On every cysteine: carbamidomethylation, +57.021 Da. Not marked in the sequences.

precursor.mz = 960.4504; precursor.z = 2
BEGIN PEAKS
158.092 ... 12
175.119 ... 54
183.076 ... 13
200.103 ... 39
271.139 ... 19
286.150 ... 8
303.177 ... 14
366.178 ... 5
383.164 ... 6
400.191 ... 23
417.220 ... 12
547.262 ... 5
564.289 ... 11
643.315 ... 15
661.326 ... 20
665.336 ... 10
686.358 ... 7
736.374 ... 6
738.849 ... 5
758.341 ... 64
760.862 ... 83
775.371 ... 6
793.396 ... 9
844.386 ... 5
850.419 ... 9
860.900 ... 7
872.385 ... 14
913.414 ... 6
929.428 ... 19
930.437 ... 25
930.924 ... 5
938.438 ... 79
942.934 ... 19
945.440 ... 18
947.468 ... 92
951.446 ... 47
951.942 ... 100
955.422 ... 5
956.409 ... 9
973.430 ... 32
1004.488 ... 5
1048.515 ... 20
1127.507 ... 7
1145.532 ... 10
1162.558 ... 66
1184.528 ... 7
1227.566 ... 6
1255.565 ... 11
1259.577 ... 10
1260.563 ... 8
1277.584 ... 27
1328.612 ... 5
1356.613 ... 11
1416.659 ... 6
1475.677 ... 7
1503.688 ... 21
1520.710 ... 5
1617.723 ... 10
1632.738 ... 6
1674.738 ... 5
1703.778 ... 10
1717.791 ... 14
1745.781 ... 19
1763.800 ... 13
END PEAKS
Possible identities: {"AQAESRDNTPGGATFNGAR": "99%"}
Modified residues: none
Precursor mass error: -1.0 ppm
Explained intensity: 83%
Bond coverage: 16 of 18
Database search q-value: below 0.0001
Protein match: Outer membrane porin (SPO3430, Q5LMY2)
Position in protein: 83-101
Taxon: Ruegeria pomeroyi
Observed mass: 1918.886 Da
What each peak is: y1 at 175.119; y3 at 303.177; y4 at 417.220; y5 at 564.289; y6 at 665.336; y7 at 736.374; y8 at 793.396; y9 at 850.419; y10 at 947.468; y11 at 1048.515; y12 at 1162.558; y13 at 1277.584; y15 at 1520.710; y15^2+ at 760.862; y17^2+ at 860.900; b2 at 200.103; b3 at 271.139; b6 at 643.315; b7 at 758.341; b8 at 872.385; b9 at 973.430; b11 at 1127.507; b12 at 1184.528; b13 at 1255.565; b14 at 1356.613; b15 at 1503.688; b16 at 1617.723; b17 at 1674.738; b18 at 1745.781; y1-NH3 at 158.092; y3-NH3 at 286.150; y5-NH3 at 547.262; y10-NH3 at 930.437; y12-NH3 at 1145.532; y13-H2O at 1259.577; y13-NH3 at 1260.563; y14-NH3 at 1416.659; y16-NH3 at 1632.738; y17-NH3 at 1703.778; b2-NH3 at 183.076; b9-H2O at 955.422; b9-NH3 at 956.409; a8 at 844.386; a9 at 945.440; a13 at 1227.566; a14 at 1328.612; a15 at 1475.677; a18 at 1717.791; parent-H2O^2+ at 951.446; parent-NH3^2+ at 951.942

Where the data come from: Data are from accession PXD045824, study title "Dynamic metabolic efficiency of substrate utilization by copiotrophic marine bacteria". Species in the dataset: Alteromonas macleodii and Ruegeria pomeroyi DSS-3. The sample: strain: DSS-3; material: cells; medium: glucose + acetate. The protein sample was treated with trypsin for digestion. Note that the instrument was Orbitrap Fusion.